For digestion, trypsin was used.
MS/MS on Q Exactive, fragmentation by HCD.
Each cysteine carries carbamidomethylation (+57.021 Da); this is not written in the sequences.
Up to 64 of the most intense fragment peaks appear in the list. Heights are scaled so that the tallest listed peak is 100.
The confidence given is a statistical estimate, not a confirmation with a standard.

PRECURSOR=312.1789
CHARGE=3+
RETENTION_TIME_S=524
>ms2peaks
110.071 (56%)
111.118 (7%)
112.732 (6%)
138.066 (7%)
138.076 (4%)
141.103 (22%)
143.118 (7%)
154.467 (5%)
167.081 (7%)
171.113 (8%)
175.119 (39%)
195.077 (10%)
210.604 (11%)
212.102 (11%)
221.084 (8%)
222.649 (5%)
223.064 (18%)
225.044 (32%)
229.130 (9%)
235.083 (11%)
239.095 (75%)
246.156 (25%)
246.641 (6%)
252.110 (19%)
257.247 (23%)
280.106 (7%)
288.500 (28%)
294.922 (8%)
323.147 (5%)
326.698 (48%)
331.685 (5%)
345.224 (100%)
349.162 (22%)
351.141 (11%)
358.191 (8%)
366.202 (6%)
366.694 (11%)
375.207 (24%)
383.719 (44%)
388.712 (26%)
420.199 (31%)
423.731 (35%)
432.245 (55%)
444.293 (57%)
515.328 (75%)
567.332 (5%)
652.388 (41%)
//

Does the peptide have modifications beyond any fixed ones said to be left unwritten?
No, there is none to report.

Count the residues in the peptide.
Peptide length = 9 residues.

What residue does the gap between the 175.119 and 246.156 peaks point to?
For a gap of 71.037, the match is alanine (A), with residue mass 71.037.

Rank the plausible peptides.
APNHAVVAR
Match confidence: firm, 99%

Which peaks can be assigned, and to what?
y3 (345.224) | y5 (515.328) | y4 (444.293) | Imm-H (110.071) | y8++ (432.245) | y6++ (326.698) | y7++ (383.719) | y6 (652.388) | y1 (175.119) | y8-NH3++ (423.731) | b4 (420.199) | y8+++ (288.500) | y2 (246.156) | y7-NH3++ (375.207) | PNH internal (349.162) | a2 (141.103) | NH internal (252.110) | b4++ (210.604) | PN internal (212.102) | y2-NH3 (229.130) | AV internal (171.113) | AV-CO internal (143.118) | NHA internal (323.147) | y4++ (222.649)